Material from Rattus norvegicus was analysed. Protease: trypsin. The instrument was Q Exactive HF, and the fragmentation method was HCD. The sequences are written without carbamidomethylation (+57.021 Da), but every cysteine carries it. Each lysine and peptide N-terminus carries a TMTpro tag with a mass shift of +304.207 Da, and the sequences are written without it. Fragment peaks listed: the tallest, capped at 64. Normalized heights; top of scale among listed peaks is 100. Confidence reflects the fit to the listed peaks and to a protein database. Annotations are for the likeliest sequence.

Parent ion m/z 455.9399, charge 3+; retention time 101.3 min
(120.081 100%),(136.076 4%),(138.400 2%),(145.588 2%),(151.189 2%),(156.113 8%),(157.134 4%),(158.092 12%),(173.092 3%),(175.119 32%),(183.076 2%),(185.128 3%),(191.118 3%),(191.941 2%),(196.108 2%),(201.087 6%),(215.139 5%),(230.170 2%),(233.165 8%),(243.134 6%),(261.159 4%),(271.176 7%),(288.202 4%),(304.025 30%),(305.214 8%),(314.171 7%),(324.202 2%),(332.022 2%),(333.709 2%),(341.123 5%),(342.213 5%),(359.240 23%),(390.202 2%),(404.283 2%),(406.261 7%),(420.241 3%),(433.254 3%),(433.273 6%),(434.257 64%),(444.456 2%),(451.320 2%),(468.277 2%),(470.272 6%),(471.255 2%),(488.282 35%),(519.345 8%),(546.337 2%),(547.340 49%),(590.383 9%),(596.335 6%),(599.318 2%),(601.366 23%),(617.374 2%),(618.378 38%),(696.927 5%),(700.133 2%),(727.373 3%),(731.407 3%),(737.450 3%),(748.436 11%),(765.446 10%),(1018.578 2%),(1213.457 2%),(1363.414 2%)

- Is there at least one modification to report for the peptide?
  No, none.

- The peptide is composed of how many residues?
  9 residues.

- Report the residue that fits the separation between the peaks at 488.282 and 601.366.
  The residue matching the gap of 113.084 is leucine or isoleucine (L/I), residue mass 113.084.

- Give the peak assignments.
  - imm. F, 120.081
- internal LA-28, 157.134
- y1-17, 158.092
- internal EA-28, 173.092
- y1, 175.119
- internal EA-18, 183.076
- internal LA, 185.128
- internal EA, 201.087
- internal LE-28, 215.139
- internal FL-28, 233.165
- internal LE, 243.134
- internal FL, 261.159
- y2-17, 271.176
- y2, 288.202
- whole tag, 305.214
- internal LEA, 314.171
- y3-17, 342.213
- y3, 359.240
- internal FLE, 390.202
- a1, 406.261
- b1, 434.257
- y4-18, 470.272
- y4-17, 471.255
- y4, 488.282
- a2, 519.345
- b2, 547.340
- a3, 590.383
- y5, 601.366
- b3, 618.378
- y6-17, 731.407
- a4, 737.450
- y6, 748.436
- b4, 765.446

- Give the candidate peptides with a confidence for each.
  ELAFLEALR - 0.99

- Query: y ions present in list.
  y1, y2, y3, y4, y5 and y6.